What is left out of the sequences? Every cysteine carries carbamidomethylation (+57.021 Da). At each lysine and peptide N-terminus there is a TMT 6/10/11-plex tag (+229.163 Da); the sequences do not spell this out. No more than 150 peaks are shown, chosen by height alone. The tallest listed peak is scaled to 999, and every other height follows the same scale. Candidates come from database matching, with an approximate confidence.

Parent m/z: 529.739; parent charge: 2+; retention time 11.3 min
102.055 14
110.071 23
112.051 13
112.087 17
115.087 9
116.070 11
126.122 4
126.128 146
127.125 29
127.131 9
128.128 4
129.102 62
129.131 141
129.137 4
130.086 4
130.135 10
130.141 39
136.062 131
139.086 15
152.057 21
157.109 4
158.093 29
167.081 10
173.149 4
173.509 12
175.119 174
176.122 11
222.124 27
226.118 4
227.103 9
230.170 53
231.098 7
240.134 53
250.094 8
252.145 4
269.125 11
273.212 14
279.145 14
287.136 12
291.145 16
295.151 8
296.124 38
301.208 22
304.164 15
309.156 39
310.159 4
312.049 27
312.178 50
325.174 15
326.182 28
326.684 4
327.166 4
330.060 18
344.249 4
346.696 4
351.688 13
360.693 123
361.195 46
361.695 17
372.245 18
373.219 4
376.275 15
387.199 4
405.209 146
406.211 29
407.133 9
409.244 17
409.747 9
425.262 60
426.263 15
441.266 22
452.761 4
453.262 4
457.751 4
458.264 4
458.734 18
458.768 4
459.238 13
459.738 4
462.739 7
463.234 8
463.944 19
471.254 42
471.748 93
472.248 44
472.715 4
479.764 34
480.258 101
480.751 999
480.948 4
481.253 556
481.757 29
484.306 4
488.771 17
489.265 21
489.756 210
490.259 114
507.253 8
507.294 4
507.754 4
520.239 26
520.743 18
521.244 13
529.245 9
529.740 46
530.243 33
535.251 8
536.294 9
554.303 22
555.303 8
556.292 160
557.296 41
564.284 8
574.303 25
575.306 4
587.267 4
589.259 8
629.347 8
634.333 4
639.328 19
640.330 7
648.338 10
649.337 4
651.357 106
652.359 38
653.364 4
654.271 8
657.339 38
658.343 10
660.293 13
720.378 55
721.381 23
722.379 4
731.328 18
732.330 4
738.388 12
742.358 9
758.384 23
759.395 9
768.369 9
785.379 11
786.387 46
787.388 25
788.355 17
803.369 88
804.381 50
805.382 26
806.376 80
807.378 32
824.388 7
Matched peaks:
immonium E: 102.055
immonium R-17: 112.087
reporter ion: 126.122
reporter ion: 126.128
reporter ion: 127.125
reporter ion: 127.131
reporter ion: 128.128
reporter ion: 129.131
reporter ion: 129.137
reporter ion: 130.135
reporter ion: 130.141
y1-18: 157.109
y1-17: 158.093
y1: 175.119
y1 13C: 176.122
intact tag: 230.170
int TE: 231.098
a1: 273.212
y2-17: 287.136
b1: 301.208
y2: 304.164
a2: 344.249
b2: 372.245
y3-18: 387.199
y3: 405.209
y3 13C: 406.211
b3-98: 441.266
parent-98^2: 480.751
parent-98^2 13C: 481.253
parent-98^2 13C2: 481.757
y4: 520.239
y4 13C: 521.244
parent^2: 529.740
parent^2 13C: 530.243
b4-98: 556.292
b4-98 13C: 557.296
y5-98: 589.259
b4: 654.271
b5-98: 657.339
b5-98 13C: 658.343
y6-98: 660.293
b6-98: 786.387
b6-98 13C: 787.388
Candidate: AAS[Phospho]DTER
Chance of being right: 99%
Other contenders: -
Modifications: phosphorylation on S3 | Formula: C36[13C]4H69N11[15N]O19P | Bonds covered: 6 of 6 | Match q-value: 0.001 | Protein match: Arginine/serine-rich coiled-coil protein 2 (RSRC2, Q7L4I2) | Residues: 2-8 | Protein's organism: Homo sapiens | Residues the ladder does not order: none

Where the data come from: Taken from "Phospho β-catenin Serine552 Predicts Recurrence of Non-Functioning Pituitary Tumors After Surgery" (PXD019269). Taxon: Homo sapiens. Digestion: trypsin. The peptide ions were fragmented by HCD; the mass spectrometer was LTQ Orbitrap.